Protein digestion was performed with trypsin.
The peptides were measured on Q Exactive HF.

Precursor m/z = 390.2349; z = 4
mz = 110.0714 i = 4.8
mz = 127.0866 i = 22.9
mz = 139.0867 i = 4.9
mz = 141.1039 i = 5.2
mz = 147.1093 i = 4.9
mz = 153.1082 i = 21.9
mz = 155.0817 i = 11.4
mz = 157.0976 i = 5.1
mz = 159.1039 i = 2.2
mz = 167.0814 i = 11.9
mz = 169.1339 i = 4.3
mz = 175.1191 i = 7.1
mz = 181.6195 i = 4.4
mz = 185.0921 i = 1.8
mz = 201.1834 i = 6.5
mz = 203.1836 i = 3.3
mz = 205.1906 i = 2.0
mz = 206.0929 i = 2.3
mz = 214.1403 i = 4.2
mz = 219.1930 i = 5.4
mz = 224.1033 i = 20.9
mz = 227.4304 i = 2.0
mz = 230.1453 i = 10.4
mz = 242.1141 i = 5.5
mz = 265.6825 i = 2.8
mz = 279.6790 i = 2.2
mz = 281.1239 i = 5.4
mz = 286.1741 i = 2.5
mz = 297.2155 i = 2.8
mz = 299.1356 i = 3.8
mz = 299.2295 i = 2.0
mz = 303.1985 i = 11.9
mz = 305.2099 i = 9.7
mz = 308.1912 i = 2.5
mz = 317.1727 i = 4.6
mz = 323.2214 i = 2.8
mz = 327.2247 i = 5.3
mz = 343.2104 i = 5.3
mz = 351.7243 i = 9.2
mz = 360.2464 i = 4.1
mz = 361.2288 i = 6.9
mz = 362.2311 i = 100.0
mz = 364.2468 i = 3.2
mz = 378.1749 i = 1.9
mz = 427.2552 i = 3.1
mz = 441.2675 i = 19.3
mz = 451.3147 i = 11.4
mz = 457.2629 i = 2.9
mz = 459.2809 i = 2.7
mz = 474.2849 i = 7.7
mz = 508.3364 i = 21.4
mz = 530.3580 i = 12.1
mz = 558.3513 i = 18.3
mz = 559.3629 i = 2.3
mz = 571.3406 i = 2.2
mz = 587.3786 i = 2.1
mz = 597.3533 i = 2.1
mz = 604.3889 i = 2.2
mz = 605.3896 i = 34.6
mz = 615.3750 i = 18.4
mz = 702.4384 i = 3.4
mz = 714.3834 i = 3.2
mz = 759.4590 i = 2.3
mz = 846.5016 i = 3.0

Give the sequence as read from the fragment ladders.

The precursor appears at m/z 390.2349 with charge 4+; its neutral mass is 1556.910 Da.

y-ion series, C-terminus onward, starting at 19.018 (water plus a proton):
y1 451.3147: +432.2969 = K(+304.21)
y2 508.3364: +57.0217 = G
y3 605.3896: +97.0532 = P
y4 702.4384: +97.0488 = P
y5 759.4590: +57.0206 = G
y6 846.5016: +87.0426 = S
End of the y ladder to MH+: 711.42 = an unassigned stretch

b-ion ladder, read starting at the N-terminus, from a single proton (1.007):
b1 362.2311: +361.2238 = G with the terminal +304.21
b2 459.2809: +97.0498 = P
b3 558.3513: +99.0704 = V
b4 615.3750: +57.0237 = G

The complement of y 846.5016 lies 97.05 from b 615.3750: P

The match is the peptide (itraq8)-GPVGPSGPPGK(itraq8). Its calculated mass is 1556.914 Da.

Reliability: 99%
Fragment assignments:
m/z 127.0866: internal-GP-CO
m/z 155.0817: internal-GP
m/z 157.0976: internal-VG
m/z 167.0814: internal-PS-H2O
m/z 185.0921: internal-PS
m/z 224.1033: internal-GPS-H2O
m/z 242.1141: internal-GPS
m/z 299.1356: internal-GPSG
m/z 303.1985: y3^2
m/z 305.2099: cleaved tag
m/z 343.2104: y4-NH3^2
m/z 351.7243: y4^2
m/z 362.2311: b1
m/z 441.2675: b2-H2O
m/z 451.3147: y1
m/z 459.2809: b2
m/z 508.3364: y2
m/z 530.3580: a3
m/z 558.3513: b3
m/z 587.3786: y3-H2O
m/z 597.3533: b4-H2O
m/z 605.3896: y3
m/z 615.3750: b4
m/z 702.4384: y4
m/z 759.4590: y5
m/z 846.5016: y6